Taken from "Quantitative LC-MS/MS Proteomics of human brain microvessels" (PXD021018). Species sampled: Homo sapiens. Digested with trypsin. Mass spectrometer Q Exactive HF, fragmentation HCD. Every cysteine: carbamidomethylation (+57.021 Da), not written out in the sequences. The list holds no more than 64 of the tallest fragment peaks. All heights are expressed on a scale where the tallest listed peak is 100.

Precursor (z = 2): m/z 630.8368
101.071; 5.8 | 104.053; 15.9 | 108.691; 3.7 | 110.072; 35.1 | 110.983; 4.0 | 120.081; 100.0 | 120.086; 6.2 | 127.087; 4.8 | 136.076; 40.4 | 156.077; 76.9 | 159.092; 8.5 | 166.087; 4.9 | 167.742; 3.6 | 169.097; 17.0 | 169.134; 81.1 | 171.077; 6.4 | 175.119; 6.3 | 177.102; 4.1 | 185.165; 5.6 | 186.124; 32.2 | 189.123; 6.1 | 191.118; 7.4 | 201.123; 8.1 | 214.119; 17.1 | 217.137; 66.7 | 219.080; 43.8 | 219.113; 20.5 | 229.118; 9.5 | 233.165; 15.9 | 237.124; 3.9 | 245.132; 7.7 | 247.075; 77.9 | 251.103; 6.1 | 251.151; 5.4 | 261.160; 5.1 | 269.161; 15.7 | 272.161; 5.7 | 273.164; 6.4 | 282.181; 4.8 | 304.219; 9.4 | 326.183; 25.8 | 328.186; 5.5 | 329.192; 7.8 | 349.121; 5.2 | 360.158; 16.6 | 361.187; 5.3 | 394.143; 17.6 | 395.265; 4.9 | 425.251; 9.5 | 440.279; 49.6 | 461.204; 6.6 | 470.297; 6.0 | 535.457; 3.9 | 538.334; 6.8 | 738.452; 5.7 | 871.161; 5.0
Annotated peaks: 156.077 [y1 +H]; 269.161 [y2 +I]; 326.183 [y3 +G]; 425.251 [y4 +V]; 538.334 [y5 +L]; 738.452 [y7 +SL]; 245.132 [b2 +IM]; 360.158 [b3 +D]; 251.151 [y2-H2O]; 217.137 [a2]; 104.053 [M immonium]; 110.072 [H immonium]; 136.076 [Y immonium]
Call: IMDYSLLVGIH [0.98]
Molecular formula: C58H93N13O16S | Theoretical neutral mass: 1259.6584 Da | Precursor error: +0.5 ppm | Matched intensity: 33% | Bond coverage: 8 of 10 | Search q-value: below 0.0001 | Measured neutral mass: 1259.659 Da | Residues whose order the peaks leave open: I1-M2, S5-L6